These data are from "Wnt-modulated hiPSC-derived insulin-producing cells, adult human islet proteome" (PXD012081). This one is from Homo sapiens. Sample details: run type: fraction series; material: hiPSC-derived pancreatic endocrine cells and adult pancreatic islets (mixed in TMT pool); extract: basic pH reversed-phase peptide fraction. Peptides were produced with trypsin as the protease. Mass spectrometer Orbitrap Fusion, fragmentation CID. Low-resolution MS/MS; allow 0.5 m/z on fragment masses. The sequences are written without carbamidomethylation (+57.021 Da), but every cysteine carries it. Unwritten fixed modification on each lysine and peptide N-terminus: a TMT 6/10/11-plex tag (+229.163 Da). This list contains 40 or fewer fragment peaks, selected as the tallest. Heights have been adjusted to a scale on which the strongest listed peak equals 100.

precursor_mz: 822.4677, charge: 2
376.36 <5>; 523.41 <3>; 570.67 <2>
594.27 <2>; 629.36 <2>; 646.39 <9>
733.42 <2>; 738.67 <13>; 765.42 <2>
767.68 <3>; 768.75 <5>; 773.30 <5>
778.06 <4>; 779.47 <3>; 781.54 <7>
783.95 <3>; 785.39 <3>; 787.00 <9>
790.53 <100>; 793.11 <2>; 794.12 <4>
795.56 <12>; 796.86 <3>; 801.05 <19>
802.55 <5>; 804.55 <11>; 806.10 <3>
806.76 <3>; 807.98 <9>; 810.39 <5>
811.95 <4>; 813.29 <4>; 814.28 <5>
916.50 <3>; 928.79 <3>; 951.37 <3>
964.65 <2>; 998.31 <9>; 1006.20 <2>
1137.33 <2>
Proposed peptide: NVSVMTM[Oxidation]IFK
Certainty: possible
Alternatives: NVSVM[Oxidation]TMIFK (possible)
Positional isomers that this scan does not fully resolve.
Source protein: Translation initiation factor eIF2B subunit epsilon (EIF2B5, Q13144)
Position in protein: 177-186
Measured neutral mass: 1642.921 Da
Matched peaks for the first candidate: y1 = 376.36 | y2 = 523.41 | b4 = 629.36 | y4-H2O = 765.42